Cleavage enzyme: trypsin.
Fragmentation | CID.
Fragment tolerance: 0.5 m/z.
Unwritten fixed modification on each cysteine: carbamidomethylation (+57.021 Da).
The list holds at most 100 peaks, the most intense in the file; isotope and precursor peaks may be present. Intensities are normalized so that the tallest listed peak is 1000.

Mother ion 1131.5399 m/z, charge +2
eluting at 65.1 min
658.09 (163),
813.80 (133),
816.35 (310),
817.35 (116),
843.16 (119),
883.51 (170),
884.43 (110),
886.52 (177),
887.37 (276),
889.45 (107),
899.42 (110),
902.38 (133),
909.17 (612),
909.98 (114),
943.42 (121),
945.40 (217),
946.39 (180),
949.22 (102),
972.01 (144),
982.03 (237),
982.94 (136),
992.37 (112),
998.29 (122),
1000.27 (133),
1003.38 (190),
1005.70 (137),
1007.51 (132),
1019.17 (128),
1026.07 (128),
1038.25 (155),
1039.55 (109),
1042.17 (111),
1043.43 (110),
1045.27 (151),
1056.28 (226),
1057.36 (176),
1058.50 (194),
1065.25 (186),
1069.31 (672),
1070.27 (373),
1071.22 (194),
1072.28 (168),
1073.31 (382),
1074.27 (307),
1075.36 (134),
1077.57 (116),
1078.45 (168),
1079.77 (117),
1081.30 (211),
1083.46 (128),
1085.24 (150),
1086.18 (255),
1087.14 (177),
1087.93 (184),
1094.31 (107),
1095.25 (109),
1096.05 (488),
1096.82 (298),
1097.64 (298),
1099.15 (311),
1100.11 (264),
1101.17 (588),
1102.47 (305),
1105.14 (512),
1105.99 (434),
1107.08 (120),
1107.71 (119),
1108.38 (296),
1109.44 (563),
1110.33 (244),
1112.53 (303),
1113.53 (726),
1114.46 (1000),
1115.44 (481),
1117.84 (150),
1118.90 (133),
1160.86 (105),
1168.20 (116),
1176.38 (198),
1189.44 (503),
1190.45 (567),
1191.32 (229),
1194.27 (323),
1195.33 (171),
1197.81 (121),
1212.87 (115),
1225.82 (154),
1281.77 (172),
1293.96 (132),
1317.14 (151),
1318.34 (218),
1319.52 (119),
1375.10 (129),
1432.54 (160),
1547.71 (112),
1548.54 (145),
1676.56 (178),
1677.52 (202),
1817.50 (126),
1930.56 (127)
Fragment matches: 816.35 is y8 | 945.40 is y9 +E | 1189.44 is y11 +PF | 1432.54 is y13 +NE | 1547.71 is y14 +D | 1676.56 is y15 +E | 1073.31 is b9 | 1056.28 is b9-NH3 | 1045.27 is a9 | 817.35 is y8 13C | 1057.36 is b9-NH3 13C | 1074.27 is b9 13C | 1677.52 is y15 13C
Leading candidate: VNQMIEDNEPFEGEALLDAK
Assignment confidence: high
PTMs: none | Precursor mass error: +5.8 ppm | Matched intensity: 14% | Bond coverage: 6 of 19 | Residues whose order the peaks leave open: V1-I5, N8-E9, P10-F11, G13-K20